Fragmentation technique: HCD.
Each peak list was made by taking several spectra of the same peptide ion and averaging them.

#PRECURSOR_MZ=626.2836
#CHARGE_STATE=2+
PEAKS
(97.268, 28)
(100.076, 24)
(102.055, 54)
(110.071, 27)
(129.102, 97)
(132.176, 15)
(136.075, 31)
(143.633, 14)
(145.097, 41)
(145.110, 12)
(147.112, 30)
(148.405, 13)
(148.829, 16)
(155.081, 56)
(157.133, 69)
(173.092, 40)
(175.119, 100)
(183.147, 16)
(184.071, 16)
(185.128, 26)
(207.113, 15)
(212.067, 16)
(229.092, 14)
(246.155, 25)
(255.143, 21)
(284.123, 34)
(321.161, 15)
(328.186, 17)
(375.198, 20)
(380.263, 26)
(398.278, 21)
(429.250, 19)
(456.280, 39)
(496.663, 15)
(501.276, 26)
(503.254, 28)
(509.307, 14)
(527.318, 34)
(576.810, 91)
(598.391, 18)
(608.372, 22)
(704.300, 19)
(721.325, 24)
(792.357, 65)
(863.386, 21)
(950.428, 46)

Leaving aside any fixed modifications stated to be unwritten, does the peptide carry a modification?
Yes. Reportable: dioxidation on W7.

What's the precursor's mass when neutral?
It comes to 1250.553 Da, via (m/z − 1.00728) × 2.

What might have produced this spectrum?
ATESAAW[Dioxidation]QEAR, probability 99%

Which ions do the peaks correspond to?
y1 (175.12) | y2 (246.16) | y3 (375.20) | y4 (503.25) | y5 (721.33) | y6 (792.36) | y8 (950.43) | b2 (173.09) | y5-NH3 (704.30) | b2-H2O (155.08) | b3-H2O (284.12) | a2 (145.10) | Imm-E (102.06)